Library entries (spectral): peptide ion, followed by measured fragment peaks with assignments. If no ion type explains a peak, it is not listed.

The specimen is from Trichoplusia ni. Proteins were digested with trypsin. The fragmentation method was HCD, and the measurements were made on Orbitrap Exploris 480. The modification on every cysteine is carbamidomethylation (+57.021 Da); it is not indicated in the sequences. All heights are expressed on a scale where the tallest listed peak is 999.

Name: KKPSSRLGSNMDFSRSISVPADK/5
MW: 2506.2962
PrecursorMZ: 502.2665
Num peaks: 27
120.08 170 immonium F
129.10 875 b2++
130.09 141 y1-NH3+
141.10 47 PA-CO internal
147.11 223 y1+
169.10 72 PA internal
215.62 525 y4++
240.17 114 b2-NH3+
245.11 51 y2-NH3+
257.20 278 b2+
262.14 332 y2+
284.12 242 PAD internal
333.18 216 y3+
412.22 63 y4-H2O+
430.23 999 y4+
471.28 52 b9++
519.79 129 b10-NH3++
528.30 521 b10++
530.29 170 y10++
541.31 56 PSSRL internal
593.82 84 b11++
603.83 414 y11++
616.33 56 y6+
651.34 80 b12++
660.34 188 b18+++
661.34 527 y12++
818.40 86 y15-H2O++
Confidence: 99%

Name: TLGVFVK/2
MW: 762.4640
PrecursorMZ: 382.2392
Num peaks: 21
120.08 185 immonium F
129.10 74 y1-H2O+
130.09 52 y1-NH3+
147.11 126 y1+
157.10 27 GV internal
187.14 999 a2+
215.14 88 b2+
219.15 55 VF-CO internal
228.17 19 y2-H2O+
246.18 142 y2+
247.14 29 VF internal
270.18 18 LGV internal
272.16 16 b3+
304.17 288 GVF internal
375.24 27 y3-H2O+
393.25 117 y3+
403.23 38 GVFV internal
417.25 13 LGVF internal
492.32 31 y4+
549.34 470 y5+
662.42 79 y6+
Confidence: 99%

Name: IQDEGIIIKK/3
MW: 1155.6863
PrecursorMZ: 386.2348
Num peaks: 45
129.10 999 y1-H2O+
130.09 204 y1-NH3+
147.11 354 y1+
187.07 107 EG internal
199.18 126 II-CO internal
217.08 228 DE-CO internal
225.12 89 b2-NH3+
227.07 114 DE-H2O internal
227.18 58 II internal
242.15 170 b2+
242.19 200 IK internal
244.09 101 QD internal
245.08 127 DE internal
251.19 134 y4++
257.20 132 y2-H2O+
258.18 53 y2-NH3+
275.21 545 y2+
284.20 125 GII internal
300.16 59 EGI internal
302.10 210 DEG internal
336.25 47 y6++
357.17 50 b3+
370.28 33 y3-H2O+
388.29 345 y3+
391.76 121 y7-H2O++
397.28 38 GIII internal
400.77 34 y7++
413.24 51 EGII internal
415.18 54 DEGI internal
430.16 54 QDEG internal
458.28 43 y8++
501.37 438 y4+
513.30 224 y9-H2O++
513.80 324 y9-NH3++
515.25 65 a5+
525.23 115 b5-H2O+
526.22 119 b5-NH3+
543.24 89 b5+
614.46 69 y5+
638.32 96 b6-H2O+
671.48 238 y6+
751.40 54 b7-H2O+
782.52 31 y7-H2O+
800.52 79 y7+
915.56 35 y8+
Confidence: 98%

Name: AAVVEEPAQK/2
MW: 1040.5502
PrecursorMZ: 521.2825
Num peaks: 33
129.10 115 y1-H2O+
130.09 57 y1-NH3+
143.08 447 b2+
143.12 46 AV-CO internal
147.11 142 y1+
169.10 38 PA internal
171.11 45 AV internal
171.15 340 VV-CO internal
199.14 154 VV internal
201.12 69 VE-CO internal
229.12 92 VE internal
242.15 518 b3+
257.16 39 y2-H2O+
258.14 122 y2-NH3+
259.09 40 EE internal
275.17 115 y2+
297.16 237 PAQ internal
298.14 38 EPA internal
313.22 47 a4+
341.22 45 b4+
346.21 39 y3+
358.16 39 VEE internal
400.71 36 y7++
426.23 46 y4-NH3+
443.26 999 y4+
554.29 184 y5-H2O+
572.31 244 y5+
683.34 151 y6-H2O+
701.35 840 y6+
782.41 41 y7-H2O+
783.39 35 y7-NH3+
800.41 934 y7+
899.48 240 y8+
Confidence: 99%

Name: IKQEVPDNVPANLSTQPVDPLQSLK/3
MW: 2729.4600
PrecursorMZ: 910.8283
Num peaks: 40
129.10 158 y1-H2O+
141.10 34 PA-CO internal
147.11 35 y1+
169.10 46 PA internal
228.13 63 NL internal
230.11 52 TQ internal
242.19 38 b2+
283.14 182 PAN internal
312.16 63 VPD internal
327.13 174 PDN internal
347.23 53 y3+
357.18 86 QEV internal
370.24 43 b3+
396.22 106 PANL internal
426.20 149 VPDN internal
454.23 43 b8-NH3++
475.29 53 y4+
483.26 44 PANLS internal
485.27 122 KQEV internal
498.79 137 y9++
553.82 45 y10-H2O++
570.36 49 y5-H2O+
598.35 227 b5+
685.42 644 y6+
709.89 64 b13++
800.45 176 y7+
882.50 115 y8-NH3+
924.48 80 b8+
978.57 41 y9-H2O+
996.57 999 y9+
1006.53 73 b9-NH3+
1023.55 365 b9+
1106.62 71 y10-H2O+
1107.60 132 y10-NH3+
1124.64 68 y10+
1225.68 125 y11+
1305.69 54 b12+
1312.71 143 y12+
1418.76 53 b13+
1425.79 50 y13+
Confidence: 99%

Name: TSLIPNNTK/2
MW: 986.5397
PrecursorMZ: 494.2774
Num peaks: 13
129.10 444 y1-H2O+
130.09 262 y1-NH3+
147.11 280 y1+
161.09 228 a2+
189.09 176 b2+
284.16 359 b3-H2O+
287.15 85 y5++
302.17 137 b3+
326.15 99 PNN internal
556.28 75 y5-NH3+
573.30 999 y5+
686.38 201 y6+
799.47 83 y7+
Confidence: 98%